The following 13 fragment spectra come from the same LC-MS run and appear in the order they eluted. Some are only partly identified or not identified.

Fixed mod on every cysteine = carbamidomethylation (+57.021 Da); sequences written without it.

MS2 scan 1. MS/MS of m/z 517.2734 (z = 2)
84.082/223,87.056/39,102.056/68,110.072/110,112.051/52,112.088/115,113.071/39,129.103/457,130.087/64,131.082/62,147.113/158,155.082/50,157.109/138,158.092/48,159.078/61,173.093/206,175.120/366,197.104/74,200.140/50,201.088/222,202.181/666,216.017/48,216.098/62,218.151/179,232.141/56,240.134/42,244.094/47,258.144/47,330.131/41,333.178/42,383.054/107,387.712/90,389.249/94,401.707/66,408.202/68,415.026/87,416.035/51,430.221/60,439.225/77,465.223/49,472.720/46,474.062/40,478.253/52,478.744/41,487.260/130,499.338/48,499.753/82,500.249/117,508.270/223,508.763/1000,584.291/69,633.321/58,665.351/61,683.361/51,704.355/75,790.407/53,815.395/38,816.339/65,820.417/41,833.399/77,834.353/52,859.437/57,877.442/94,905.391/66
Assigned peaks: 175.120 y1 +R, 232.141 y2 +G, 584.291 y6, 683.361 y7 +V, 820.417 y8 +H, 877.442 y9 +G, 439.225 y9++, 665.351 b7, 333.178 b7++, 401.707 b8++ +H, 859.437 b9 +G, 430.221 b9++, 157.109 y1-H2O, 158.092 y1-NH3, 197.104 b2-NH3, 508.270 parent-H2O++, 508.763 parent-NH3++, 216.098 SAG internal, 240.134 VSA-H2O internal, 258.144 VSA internal, 110.072 immonium H, 112.088 immonium R-NH3
Matches: {"RGHVSAGHGR": 0.99}
From protein: Large ribosomal subunit protein uL15/eL18 domain-containing protein (Esi_0032_0042, D7FX12)

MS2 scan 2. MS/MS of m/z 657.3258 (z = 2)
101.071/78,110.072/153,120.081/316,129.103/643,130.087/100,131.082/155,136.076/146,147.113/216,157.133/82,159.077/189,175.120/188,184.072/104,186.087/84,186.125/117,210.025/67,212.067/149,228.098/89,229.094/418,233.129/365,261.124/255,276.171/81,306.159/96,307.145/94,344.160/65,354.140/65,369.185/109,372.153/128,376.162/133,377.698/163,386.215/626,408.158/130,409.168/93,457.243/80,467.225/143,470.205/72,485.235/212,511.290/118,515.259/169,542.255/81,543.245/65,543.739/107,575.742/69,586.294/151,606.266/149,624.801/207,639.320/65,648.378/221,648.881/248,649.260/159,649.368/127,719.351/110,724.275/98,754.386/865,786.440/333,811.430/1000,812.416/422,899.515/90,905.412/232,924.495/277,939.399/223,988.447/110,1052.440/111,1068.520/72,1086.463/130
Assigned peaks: 175.120 y1 +R, 386.215 y4 +PGG, 515.259 y5 +E, 586.294 y6 +A, 754.386 y8 +PA, 377.698 y8++, 924.495 y10 +LG, 159.077 b2 +GT, 369.185 y4-NH3, 228.098 b3-H2O, 372.153 b5-H2O, 485.235 b6-H2O, 542.255 b7-H2O, 131.082 a2
Matches: {"GTSGSLGPAAEPGGR": 0.99}
From protein: F-box domain-containing protein (Esi_0060_0006, D8LQP4)

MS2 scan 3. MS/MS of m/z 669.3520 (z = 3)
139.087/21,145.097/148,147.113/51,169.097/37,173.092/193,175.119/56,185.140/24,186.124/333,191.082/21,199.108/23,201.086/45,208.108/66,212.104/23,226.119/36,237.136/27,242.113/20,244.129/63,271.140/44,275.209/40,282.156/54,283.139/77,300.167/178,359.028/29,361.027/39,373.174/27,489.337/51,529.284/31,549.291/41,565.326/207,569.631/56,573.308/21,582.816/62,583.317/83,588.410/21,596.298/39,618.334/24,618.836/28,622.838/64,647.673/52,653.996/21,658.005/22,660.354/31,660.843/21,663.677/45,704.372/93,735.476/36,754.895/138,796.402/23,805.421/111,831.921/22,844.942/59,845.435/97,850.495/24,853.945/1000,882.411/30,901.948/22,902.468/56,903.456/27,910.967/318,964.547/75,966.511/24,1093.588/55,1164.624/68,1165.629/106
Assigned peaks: 175.119 y1 +R, 573.308 y5, 565.326 y10++, 622.838 y11++ +D, 704.372 y12++ +Y, 754.895 y13++ +T, 805.421 y14++ +T, 853.945 y15++ +P, 569.631 y15+++, 910.967 y16++ +N, 186.124 b2 +GK, 300.167 b3 +N, 844.942 y15-H2O++, 845.435 y15-NH3++, 169.097 b2-NH3, 282.156 b3-H2O, 283.139 b3-NH3, 663.677 parent-NH3+++, 199.108 PT internal, 212.104 NP internal
Matches: {"GKNPTTYDSLSIRGNNIR": 0.99}
From protein: Small nuclear ribonucleoprotein Sm D1 (SmD1, D7FT15)

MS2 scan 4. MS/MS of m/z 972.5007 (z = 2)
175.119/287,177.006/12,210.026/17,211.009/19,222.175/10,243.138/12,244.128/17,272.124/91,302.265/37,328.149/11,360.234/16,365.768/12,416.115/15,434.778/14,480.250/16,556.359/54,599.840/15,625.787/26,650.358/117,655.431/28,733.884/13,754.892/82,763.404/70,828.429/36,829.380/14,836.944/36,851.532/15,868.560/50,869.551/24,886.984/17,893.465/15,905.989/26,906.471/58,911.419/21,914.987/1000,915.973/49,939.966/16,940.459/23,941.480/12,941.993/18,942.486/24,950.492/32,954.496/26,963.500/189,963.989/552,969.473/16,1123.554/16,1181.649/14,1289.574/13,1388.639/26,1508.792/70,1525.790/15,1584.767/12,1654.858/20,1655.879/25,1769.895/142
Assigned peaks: 175.119 y1 +R, 360.234 y3 +GK, 556.359 y5 +PV, 655.431 y6 +V, 868.560 y8 +GR, 599.840 y11++ +SNE, 650.358 y12++ +T, 1525.790 y14 +PE, 763.404 y14++, 836.944 y15++ +F, 914.987 y17++ +GV, 272.124 b3 +DGV, 1289.574 b12, 1388.639 b13 +V, 1584.767 b15 +PV, 1769.895 b17 +GK, 851.532 y8-NH3, 1181.649 y11-NH3, 1508.792 y14-NH3, 754.892 y14-NH3++, 1654.858 y15-H2O, 1655.879 y15-NH3, 828.429 y15-NH3++, 905.989 y17-H2O++, 906.471 y17-NH3++, 244.128 a3, 963.500 parent-H2O++, 963.989 parent-NH3++, 328.149 PET internal
Matches: {"DGVFPETSNEGRVPVGKR": 0.99}
From protein: Photosystem I reaction center subunit II (psaD, D1J785)

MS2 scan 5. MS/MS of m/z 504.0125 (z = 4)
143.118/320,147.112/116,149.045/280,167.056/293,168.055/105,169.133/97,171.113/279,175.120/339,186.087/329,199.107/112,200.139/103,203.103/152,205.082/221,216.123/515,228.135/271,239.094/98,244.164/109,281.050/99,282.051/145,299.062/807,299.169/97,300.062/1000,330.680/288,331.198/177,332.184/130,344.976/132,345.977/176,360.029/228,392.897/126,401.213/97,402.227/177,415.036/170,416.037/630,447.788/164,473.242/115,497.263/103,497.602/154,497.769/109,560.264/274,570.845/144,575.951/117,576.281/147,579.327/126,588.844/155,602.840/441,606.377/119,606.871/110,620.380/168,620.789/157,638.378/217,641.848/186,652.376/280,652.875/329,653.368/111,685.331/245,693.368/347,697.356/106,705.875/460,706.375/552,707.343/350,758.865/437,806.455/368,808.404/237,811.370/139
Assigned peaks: 175.120 y1 +R, 330.680 y5++, 473.242 y8++ +GID, 685.331 y12++, 758.865 y13++ +F, 808.404 y14++ +V, 171.113 b2 +AV, 143.118 a2
Matches: {"AVVQVFEGTHGIDNRNTR": 0.90}
From protein: Vacuolar proton pump subunit B (Esi_0111_0009, D8LCT6)

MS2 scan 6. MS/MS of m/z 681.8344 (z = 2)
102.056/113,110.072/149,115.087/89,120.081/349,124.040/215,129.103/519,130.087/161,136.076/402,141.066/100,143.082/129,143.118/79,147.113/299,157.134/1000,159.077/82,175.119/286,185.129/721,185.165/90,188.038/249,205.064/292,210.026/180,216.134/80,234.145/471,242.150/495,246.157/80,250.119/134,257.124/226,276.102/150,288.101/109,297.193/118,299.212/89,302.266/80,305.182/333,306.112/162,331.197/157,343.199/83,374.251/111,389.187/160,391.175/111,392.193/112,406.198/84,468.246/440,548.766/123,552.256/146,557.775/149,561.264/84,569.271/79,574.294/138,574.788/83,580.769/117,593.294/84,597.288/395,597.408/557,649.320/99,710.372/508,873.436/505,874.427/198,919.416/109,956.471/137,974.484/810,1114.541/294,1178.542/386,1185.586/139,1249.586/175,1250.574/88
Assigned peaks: 147.113 y1 +K, 234.145 y2 +S, 305.182 y3 +A, 468.246 y4 +Y, 597.288 y5 +E, 710.372 y6 +L, 873.436 y7 +Y, 974.484 y8 +T, 561.264 y9++ +M(+15.99), 1178.542 y10 +G, 1249.586 y11 +A, 185.129 b2 +LA, 242.150 b3 +G, 389.187 b4 +M(+15.99), 129.103 y1-H2O, 130.087 y1-NH3, 216.134 y2-H2O, 956.471 y8-H2O, 552.256 y9-H2O++, 1114.541 y10-CH4SO, 580.769 y10-H2O++, 1185.586 y11-CH4SO, 157.134 a2, 141.066 AS-H2O internal, 159.077 AS internal, 205.064 GM(+15.99) internal, 276.102 AGM(+15.99) internal, 288.101 GM(+15.99)T-H2O internal, 306.112 GM(+15.99)T internal, 406.198 YLE internal, 102.056 immonium E, 136.076 immonium Y
Matches: {"LAGM(+15.99)TYLEYASK": 0.99}
From protein: Uncharacterized protein (Esi_0367_0013, D7FZG1)

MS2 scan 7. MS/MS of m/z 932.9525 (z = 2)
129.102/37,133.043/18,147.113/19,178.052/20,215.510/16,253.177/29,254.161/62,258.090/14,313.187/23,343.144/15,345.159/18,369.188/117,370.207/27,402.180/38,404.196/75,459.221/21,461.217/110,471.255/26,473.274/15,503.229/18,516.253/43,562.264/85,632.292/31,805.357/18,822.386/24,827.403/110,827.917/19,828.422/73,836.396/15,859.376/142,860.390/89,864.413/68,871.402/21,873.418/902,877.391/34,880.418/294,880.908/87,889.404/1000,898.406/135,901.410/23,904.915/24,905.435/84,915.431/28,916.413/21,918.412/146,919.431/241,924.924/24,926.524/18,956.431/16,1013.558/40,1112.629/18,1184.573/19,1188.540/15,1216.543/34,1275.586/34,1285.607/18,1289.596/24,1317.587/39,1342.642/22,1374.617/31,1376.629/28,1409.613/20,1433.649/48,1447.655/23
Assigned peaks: 473.274 y4, 926.524 y9, 1013.558 y10 +S, 1112.629 y11 +V, 343.144 b3-H2O, 1374.617 b13-H2O, 133.043 immonium C(cam)
Matches: {"LSCCTMVSGPVTVQTKP": 0.90}
From protein: Ferredoxin (Esi_0000_0408, D8LBE9)

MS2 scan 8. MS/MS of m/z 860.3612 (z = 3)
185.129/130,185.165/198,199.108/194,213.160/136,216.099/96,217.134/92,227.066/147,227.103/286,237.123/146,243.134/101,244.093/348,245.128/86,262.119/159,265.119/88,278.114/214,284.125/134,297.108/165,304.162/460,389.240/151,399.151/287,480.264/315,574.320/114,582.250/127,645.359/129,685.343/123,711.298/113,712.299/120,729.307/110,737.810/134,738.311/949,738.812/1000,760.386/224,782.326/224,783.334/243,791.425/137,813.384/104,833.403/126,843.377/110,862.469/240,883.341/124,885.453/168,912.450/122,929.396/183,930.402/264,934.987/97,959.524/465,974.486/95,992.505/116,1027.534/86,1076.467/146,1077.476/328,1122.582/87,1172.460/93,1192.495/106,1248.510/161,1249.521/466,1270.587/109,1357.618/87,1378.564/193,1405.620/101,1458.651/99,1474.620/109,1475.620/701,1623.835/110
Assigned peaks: 389.240 y3 +KEL, 574.320 y5 +GQ, 645.359 y6 +A, 760.386 y7 +D, 974.486 y9 +DV, 1405.620 y14, 278.114 b2 +YN, 883.341 b7, 243.134 y2-H2O, 1458.651 y15-H2O
Matches: {"YNVDEFDYGAGGDSDDVDAGQKEL": 0.90}
From protein: VOC domain-containing protein (Esi_0020_0105, D8LHX0)
Likely co-fragmented peptide: DQPEGDFFAEYDER (2+, m/z 859.35): 244.093 b2, 304.162 y2, 582.250 y4, 711.298 y5, 929.396 y7, 1076.467 y8, 1474.620 y12

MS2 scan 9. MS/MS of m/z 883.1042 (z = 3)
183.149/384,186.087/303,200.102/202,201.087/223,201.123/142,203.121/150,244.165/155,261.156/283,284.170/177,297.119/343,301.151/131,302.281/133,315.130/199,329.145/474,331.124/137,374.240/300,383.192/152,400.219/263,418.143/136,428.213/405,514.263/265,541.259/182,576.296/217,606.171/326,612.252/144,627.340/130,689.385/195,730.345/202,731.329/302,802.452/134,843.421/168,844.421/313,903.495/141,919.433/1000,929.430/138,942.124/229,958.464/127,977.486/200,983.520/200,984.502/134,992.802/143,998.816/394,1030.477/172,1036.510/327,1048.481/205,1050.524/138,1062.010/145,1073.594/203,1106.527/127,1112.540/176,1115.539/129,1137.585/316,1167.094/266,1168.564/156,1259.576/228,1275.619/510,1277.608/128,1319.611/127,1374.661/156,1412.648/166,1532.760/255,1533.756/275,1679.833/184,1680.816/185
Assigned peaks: 284.170 y2 +HK, 514.263 y4 +TE, 627.340 y5 +I, 983.520 y8 +NEL, 1112.540 y9 +E, 1275.619 y10 +Y, 1532.760 y13 +GTV, 1679.833 y14 +F, 1062.010 y19++, 1167.094 y21++ +PI, 315.130 b3 +EGQ, 1115.539 b11, 297.119 b3-H2O, 331.124 TGGD internal, 541.259 PITGGD internal, 1533.756 y13 isotope
Matches: {"EGQPITGGDIFGTVYENELITEHK": 0.90}
From protein: H(+)-transporting two-sector ATPase (Esi_0165_0035, D8LGA9)

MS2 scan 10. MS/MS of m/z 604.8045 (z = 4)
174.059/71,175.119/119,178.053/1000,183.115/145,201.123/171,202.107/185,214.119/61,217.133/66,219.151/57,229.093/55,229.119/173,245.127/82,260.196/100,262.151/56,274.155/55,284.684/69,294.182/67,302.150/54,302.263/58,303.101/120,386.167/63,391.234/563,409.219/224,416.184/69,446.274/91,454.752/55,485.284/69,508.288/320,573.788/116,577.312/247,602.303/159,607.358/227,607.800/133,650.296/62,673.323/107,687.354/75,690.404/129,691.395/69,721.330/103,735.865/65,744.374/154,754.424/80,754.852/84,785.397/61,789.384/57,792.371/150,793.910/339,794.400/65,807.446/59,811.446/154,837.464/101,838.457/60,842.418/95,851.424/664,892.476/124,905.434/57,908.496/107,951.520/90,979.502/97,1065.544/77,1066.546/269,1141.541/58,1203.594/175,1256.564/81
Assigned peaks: 175.119 y1 +R, 262.151 y2 +S, 409.219 y3 +F, 508.288 y4 +V, 607.358 y5 +V, 754.424 y6 +F, 811.446 y7 +G, 908.496 y8 +P, 454.752 y8++, 214.119 b3 +GVG, 607.800 b12++, 673.323 b13++ +M, 754.852 b14++ +Y, 905.434 b17++ +PGF, 245.127 y2-NH3, 302.150 PGF internal
Matches: {"GVGMGKDHTLFAMYPGFVVFSR": 0.99}
From protein: 50S ribosomal protein L27, chloroplastic (Esi_0133_0066, D7FJF8)
Likely co-fragmented peptide: IDVNGLHSSPMFAWLK (3+, m/z 605.65): 229.119 b2, 260.196 y2, 446.274 y3, 892.476 y7, 979.502 y8, 1203.594 y10

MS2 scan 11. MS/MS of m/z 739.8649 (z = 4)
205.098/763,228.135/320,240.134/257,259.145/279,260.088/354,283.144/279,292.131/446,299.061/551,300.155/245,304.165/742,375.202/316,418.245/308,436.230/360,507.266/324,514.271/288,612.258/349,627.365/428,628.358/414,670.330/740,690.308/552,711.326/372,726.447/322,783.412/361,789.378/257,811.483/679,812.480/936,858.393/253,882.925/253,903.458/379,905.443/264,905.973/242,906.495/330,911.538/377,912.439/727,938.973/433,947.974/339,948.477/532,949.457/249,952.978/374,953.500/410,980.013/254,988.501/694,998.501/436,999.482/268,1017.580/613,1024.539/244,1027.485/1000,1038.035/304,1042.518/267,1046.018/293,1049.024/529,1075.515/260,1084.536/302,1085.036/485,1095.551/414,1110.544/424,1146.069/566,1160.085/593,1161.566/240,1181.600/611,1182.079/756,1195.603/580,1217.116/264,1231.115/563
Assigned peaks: 912.439 y15++, 947.974 y16++ +A, 998.501 y17++ +T, 1049.024 y18++ +T, 1084.536 y19++ +A, 205.098 b2 +FG, 304.165 b3 +V, 375.202 b4 +A, 690.308 b7 +AED, 789.378 b8 +V, 903.458 y15-H2O++, 938.973 y16-H2O++, 1075.515 y19-H2O++, 1181.600 b22-H2O++, 1182.079 b22-NH3++, 228.135 GVA internal, 260.088 DSG internal, 300.155 GEL internal, 948.477 y16++ isotope, 1085.036 y19++ isotope
Matches: {"FGVAAEDVATTAYEIVRVDR(+14.02)DSGELVC": 0.60, "FGVAAEDVATTAYEIVR(+14.02)VDRDSGELVC": 0.30}
From protein: Superoxide dismutase (Esi_0056_0049, D8LPY1)

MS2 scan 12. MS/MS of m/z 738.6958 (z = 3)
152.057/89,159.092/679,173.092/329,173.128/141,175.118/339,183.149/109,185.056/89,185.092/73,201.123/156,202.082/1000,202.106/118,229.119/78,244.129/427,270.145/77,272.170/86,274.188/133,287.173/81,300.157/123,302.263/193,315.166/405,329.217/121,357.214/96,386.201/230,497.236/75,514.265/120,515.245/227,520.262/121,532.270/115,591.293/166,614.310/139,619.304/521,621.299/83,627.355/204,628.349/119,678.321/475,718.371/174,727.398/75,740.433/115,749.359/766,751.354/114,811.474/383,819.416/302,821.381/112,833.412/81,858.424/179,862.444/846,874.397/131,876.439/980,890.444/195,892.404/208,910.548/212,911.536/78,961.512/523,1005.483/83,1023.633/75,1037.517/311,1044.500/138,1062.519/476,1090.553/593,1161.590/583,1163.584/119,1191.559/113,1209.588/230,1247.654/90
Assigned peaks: 175.118 y1 +R, 274.188 y2 +V, 532.270 y4 +EE, 619.304 y5 +S, 718.371 y6 +V, 819.416 y7 +T, 876.439 y8 +G, 1062.519 y9 +W, 1209.588 y10 +F, 173.092 b2 +TA, 244.129 b3 +A, 357.214 b4 +I, 892.404 b9, 1005.483 b10 +L, 386.201 y3-NH3, 514.265 y4-H2O, 515.245 y4-NH3, 858.424 y8-H2O, 1044.500 y9-H2O, 874.397 b9-H2O, 329.217 a4, 173.128 TV-CO internal, 201.123 TV internal, 229.119 EV internal, 300.157 DAL internal, 159.092 immonium W
Matches: {"TAAIYADDALFWGTVSEEVR": 0.99}

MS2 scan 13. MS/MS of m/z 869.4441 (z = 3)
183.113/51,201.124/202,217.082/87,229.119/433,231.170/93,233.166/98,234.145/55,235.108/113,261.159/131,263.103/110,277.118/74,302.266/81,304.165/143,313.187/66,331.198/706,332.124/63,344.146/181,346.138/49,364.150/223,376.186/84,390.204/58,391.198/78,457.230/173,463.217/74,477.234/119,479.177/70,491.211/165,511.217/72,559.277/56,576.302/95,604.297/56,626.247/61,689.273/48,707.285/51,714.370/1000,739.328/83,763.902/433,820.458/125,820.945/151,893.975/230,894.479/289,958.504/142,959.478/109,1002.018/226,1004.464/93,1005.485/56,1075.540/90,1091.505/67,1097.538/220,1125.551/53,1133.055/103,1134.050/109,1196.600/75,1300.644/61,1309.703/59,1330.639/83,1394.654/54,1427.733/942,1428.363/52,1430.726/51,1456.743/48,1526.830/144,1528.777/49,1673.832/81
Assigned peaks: 234.145 y2 +SK, 331.198 y3 +P, 1427.733 y14, 714.370 y14++, 763.902 y15++ +V, 893.975 y17++ +FI, 958.504 y18++ +E, 1002.018 y19++ +S, 1133.055 y21++ +DF, 229.119 b2 +ID, 457.230 b4 +ID, 604.297 b5 +F, 313.187 y3-H2O, 201.124 a2, 576.302 a5, 217.082 SE internal, 233.166 FI-CO internal, 235.108 FS internal, 261.159 FI internal, 263.103 DF internal, 277.118 EF internal, 344.146 DID internal, 346.138 FSE-H2O internal, 364.150 FSE internal, 376.186 IDF internal, 390.204 EFI internal, 463.217 IDFS internal, 477.234 SEFI internal, 479.177 DFSE internal, 491.211 DIDF internal, 511.217 FSEF internal, 894.479 y17++ isotope
Matches: {"IDIDFSEFIVPGAAVMREEGVPSK": 0.90}
From protein: Light harvesting complex protein (LHCP49, D7G3A4)

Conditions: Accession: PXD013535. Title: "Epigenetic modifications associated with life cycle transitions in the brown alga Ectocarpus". Sample species: Ectocarpus siliculosus. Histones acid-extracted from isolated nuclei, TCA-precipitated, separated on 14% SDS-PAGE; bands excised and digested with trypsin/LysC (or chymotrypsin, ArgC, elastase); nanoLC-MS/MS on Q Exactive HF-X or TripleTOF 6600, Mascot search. Recorded for this sample: strain: Ec32; material: histones from isolated nuclei; extract: acid-extracted histones, SDS-PAGE gel band, protease digest. Proteins were cut into peptides with trypsin. Recorded with HCD fragmentation (instrument: Q Exactive HF-X).